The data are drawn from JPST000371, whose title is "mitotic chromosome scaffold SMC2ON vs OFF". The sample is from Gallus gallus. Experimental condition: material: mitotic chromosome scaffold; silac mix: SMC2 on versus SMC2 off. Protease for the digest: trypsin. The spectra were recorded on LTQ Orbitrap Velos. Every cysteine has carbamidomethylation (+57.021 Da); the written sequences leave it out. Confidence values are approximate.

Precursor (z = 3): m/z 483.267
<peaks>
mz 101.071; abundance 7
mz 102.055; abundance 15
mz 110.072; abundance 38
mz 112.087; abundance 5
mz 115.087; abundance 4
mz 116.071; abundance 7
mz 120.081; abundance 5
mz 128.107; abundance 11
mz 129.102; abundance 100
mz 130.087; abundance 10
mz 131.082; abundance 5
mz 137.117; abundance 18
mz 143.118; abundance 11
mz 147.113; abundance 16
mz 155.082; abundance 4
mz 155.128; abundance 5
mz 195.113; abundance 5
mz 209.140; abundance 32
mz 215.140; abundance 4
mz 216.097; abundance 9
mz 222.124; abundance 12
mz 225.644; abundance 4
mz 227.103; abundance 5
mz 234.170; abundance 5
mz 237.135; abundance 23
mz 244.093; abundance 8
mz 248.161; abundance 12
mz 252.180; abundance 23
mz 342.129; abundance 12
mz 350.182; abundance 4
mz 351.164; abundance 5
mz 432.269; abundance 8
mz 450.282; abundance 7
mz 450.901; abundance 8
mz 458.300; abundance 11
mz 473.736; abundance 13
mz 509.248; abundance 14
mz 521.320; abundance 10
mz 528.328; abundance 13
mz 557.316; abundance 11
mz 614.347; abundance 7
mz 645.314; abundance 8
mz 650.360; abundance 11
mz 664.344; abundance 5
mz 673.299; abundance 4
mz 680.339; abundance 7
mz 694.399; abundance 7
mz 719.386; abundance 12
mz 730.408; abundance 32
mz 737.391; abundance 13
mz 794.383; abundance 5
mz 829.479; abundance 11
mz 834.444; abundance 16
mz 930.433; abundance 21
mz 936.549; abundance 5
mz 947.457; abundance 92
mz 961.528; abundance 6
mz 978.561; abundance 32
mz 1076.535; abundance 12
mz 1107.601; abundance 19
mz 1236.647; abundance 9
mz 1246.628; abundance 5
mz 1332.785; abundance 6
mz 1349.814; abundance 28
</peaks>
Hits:
#1 K(+8.01)K(+8.01)PEDPSEAPTPK(+8.01) | 90%
PTMs: a heavy SILAC label on K1, a heavy SILAC label on K2 and a heavy SILAC label on K13
Matched intensity: 17%
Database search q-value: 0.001
Neutral mass: 1446.779 Da
Order taken from the database: P3-D5, P10-T11
Fragment annotation: 102.055 imm E, 137.117 b_2 2+, 155.128 y_1, 225.644 y_4 2+, 234.170 y_2-H2O, 252.180 y_2, 432.269 y_4-H2O, 450.282 y_4, 521.320 y_5, 614.347 b_5, 650.360 y_6, 719.386 y_7-H2O, 737.391 y_7, 834.444 y_8